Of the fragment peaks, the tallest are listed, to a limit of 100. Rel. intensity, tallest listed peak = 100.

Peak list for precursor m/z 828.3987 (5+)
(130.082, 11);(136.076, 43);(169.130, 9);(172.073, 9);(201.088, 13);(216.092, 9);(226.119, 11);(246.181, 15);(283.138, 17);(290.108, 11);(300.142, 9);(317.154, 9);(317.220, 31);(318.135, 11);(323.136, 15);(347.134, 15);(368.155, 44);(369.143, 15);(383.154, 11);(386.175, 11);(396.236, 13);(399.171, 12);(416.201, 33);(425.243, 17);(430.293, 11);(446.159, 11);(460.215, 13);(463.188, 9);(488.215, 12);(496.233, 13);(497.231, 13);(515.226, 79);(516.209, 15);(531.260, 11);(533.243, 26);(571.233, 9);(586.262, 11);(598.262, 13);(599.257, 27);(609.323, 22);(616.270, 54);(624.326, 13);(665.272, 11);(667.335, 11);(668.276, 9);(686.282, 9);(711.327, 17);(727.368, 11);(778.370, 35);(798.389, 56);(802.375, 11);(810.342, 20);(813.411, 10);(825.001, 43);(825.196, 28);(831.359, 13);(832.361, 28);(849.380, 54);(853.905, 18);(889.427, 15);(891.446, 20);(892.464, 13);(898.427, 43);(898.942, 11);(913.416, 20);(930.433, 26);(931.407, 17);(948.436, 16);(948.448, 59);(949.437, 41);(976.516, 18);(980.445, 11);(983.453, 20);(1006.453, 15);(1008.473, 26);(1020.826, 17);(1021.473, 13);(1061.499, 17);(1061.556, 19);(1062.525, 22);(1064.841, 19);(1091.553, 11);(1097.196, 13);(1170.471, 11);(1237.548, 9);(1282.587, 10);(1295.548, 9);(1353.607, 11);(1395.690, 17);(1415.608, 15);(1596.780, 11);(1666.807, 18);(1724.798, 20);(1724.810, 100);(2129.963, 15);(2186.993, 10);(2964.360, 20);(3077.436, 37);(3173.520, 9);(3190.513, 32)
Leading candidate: EAANFTSQVIIMNHPGQIGNGYAPVLDC[+305.0682]HTSHIAVK
P(correct): 35%
Lower-ranked matches: none of these (65%)
Explained peaks:
y13	1724.810
b5-H2O	515.226
b9	948.448
b8	849.380
b6-H2O	616.270
b4-H2O	368.155
immonium Y	136.076
prec-NH3^5	825.001
y14++	898.427
y26	3077.436
y27	3190.513
y3	317.220
b8-NH3	832.361
prec-NH3^5 isotope	825.196
b5	533.243
b9-H2O	930.433
y16++	1008.473
y25	2964.360
y13-H2O++	853.905
PVLD internal	425.243
b9-NH3	931.407
y14-H2O++	889.427
y2	246.181
b4-NH3	369.143
b5-NH3	516.209
y10	1415.608
y17	2129.963
b8-H2O	831.359
b2	201.088
IMNH internal	496.233
y28+++	1097.196
b4	386.175
y9-H2O	1282.587
y18	2186.993
y27-NH3	3173.520
GN internal	172.073

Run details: The sample: organism: Hordeum vulgare; strain: Golden Promise; material: embryo; extract: phosphopeptide enrichment (HAMMOC, titania). The proteins underwent trypsin digestion. Run on TripleTOF 5600.